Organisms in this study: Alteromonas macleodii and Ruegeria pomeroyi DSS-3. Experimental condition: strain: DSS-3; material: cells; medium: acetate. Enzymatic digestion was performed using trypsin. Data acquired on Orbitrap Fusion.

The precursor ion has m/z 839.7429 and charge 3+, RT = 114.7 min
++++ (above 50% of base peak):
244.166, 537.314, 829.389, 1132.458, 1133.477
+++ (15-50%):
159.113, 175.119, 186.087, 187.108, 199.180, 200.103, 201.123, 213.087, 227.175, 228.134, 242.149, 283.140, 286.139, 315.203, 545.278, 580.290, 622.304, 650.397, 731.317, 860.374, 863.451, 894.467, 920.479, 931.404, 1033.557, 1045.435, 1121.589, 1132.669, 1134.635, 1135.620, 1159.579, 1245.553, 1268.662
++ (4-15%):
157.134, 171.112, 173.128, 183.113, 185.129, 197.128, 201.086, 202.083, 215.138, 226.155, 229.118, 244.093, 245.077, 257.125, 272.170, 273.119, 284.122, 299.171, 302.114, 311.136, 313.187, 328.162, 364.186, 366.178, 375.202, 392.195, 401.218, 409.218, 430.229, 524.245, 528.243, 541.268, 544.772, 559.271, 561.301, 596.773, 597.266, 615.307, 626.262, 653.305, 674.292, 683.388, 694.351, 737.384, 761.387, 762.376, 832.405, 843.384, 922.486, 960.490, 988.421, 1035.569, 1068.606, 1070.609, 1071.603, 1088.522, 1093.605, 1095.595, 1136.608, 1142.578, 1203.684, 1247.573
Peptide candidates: {"SVLNFAEAQQALISGGAEGDEDAPK": "firm"}
Calculated mass: 2516.2031 Da
Error: +1.5 ppm
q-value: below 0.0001
From protein: Poly(3-hydroxyalkanoate) polymerase (phaC, Q5LTW8)
Species: Ruegeria pomeroyi
Residues whose order the peaks leave open: S1-V2, L3-F5, A6-E7, P24-K25
Fragment matches: a2 159.113; int. GGA 186.087; b2 187.108; int. SGG 202.083; y2-H2O 226.155; y2 244.166; int. SGGA 273.119; int. DAP 284.122; int. QAL 313.187; y3 315.203; int. AQQ 328.162; int. LNF 375.202; y4 430.229; y5-H2O 541.268; y5 559.271; b5 561.301; b6-NH3 615.307; y6 674.292; y7 731.317; b7 761.387; b8 832.405; y8 860.374; y9 931.404; b9 960.490; y10 988.421; y11 1045.435; b10 1088.522; y12 1132.458; b11 1159.579; y13 1245.553